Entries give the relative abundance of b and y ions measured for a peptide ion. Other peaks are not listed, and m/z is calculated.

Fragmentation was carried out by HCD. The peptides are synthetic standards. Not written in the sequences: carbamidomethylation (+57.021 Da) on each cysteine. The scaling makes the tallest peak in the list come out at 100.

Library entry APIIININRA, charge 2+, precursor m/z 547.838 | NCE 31
169.097 46 b2
246.156 2 y2
282.181 47 b3
360.199 9 y3
395.265 22 b4
407.251 2 y7++
473.283 11 y4
508.349 3 b5
512.319 24 y9++
587.326 57 y5
622.392 1 b6
700.410 100 y6
813.494 95 y7
926.578 39 y8
1023.631 3 y9

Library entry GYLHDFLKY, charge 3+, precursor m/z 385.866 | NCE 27
182.081 36 y1
221.092 11 b2
310.176 29 y2
411.711 79 y6++
423.260 9 y3
468.253 100 y7++
549.785 7 y8++
570.329 7 y4
586.262 2 b5
685.356 30 y5
733.330 2 b6
822.414 13 y6

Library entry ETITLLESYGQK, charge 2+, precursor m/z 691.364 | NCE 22
147.113 4 y1
231.098 13 b2
275.171 2 y2
332.193 9 y3
344.182 7 b3
445.229 14 b4
469.253 2 y8++
495.256 9 y4
519.777 7 y9++
558.313 9 b5
576.319 12 y10++
582.288 30 y5
671.397 6 b6
711.331 54 y6
800.440 2 b7
824.415 100 y7
937.499 45 y8
1038.547 64 y9
1151.631 17 y10
1235.615 2 b11

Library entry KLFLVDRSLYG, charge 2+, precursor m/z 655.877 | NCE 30
239.103 16 y2
242.186 19 b2
389.255 11 b3
480.287 5 b8++
502.339 9 b4
536.829 17 b9++
595.320 14 y5
601.407 5 b5
618.361 16 b10++
710.347 21 y6
716.434 3 b6
809.415 41 y7
872.535 1 b7
922.499 41 y8
959.567 2 b8
1069.568 100 y9
1072.651 9 b9
1182.652 38 y10

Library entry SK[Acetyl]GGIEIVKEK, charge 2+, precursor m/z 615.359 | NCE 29
147.113 15 y1
258.145 54 b2
276.155 19 y2
315.166 15 b3
372.188 12 b4
404.250 38 y3
485.272 11 b5
486.790 9 y9++
503.319 28 y4
542.306 5 b10++
614.314 11 b6
616.403 15 y5
727.398 12 b7
745.445 34 y6
826.467 15 b8
858.529 11 y7
915.551 18 y8
954.562 7 b9
972.572 100 y9
1083.604 11 b10

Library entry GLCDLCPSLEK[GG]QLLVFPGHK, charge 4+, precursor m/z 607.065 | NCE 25
147.113 5 y1
171.113 31 b2
293.161 5 y5++
331.143 9 b3
399.237 5 y7++
438.246 25 y4
446.170 6 b4
559.254 11 b5
569.658 14 y14+++
585.314 27 y5
623.001 12 y15+++
684.383 34 y6
699.038 11 y17+++
705.399 10 y11++
719.285 9 b6
752.382 100 y18+++
758.350 8 b12++
761.941 7 y12++
797.467 19 y7
814.892 8 b13++
853.983 77 y14++
933.998 12 y15++
990.540 7 y16++

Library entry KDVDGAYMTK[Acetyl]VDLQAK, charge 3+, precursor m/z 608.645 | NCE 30
147.113 12 y1
218.150 20 y2
244.129 5 b2
337.198 5 y6++
343.198 3 b3
346.208 11 y3
375.177 1 b7++
422.250 13 y7++
458.225 9 b4
459.293 28 y4
472.774 19 y8++
515.246 3 b5
538.294 4 y9++
574.320 75 y5
576.274 1 b10++
586.283 43 b6
673.388 100 y6
749.346 73 b7
843.493 40 y7
880.387 32 b8
944.541 46 y8
981.435 20 b9
1075.582 6 y9
1151.540 9 b10
1365.635 1 b12

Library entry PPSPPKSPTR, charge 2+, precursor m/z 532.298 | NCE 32
175.119 7 y1
195.113 12 b2
282.145 26 b3
343.203 6 y6++
373.219 2 y3
379.198 2 b4
391.730 100 y7++
435.246 22 y8++
460.251 5 y4
483.772 62 y9++
588.346 2 y5
604.345 2 b6
685.399 26 y6
782.452 46 y7
869.484 30 y8
889.478 2 b9
966.537 34 y9